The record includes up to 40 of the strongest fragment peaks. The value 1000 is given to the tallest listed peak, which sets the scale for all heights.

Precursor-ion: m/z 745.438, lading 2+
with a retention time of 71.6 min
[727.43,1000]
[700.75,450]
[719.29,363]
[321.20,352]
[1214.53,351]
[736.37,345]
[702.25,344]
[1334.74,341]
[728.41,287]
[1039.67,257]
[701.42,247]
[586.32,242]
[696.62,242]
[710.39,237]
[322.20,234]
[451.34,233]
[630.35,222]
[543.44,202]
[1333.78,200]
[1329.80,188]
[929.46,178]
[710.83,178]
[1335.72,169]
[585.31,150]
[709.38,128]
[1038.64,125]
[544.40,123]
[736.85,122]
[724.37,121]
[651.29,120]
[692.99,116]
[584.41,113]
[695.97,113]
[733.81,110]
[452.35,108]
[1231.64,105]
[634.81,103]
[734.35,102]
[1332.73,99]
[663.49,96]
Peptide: (+304.21)-FTNC(+57.02)LVK(+304.21), 75%
Fragment matches: 451.34 [y1], 663.49 [y3], 1038.64 [y6], 1039.67 [b6], 736.37 [parent-H2O^2+]

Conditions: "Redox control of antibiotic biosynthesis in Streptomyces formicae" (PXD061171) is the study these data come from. The sample originates from Streptomyces formicae. The proteins were cleaved with trypsin. Measured on Orbitrap Eclipse (CID). Low-resolution MS/MS; allow 0.5 m/z on fragment masses.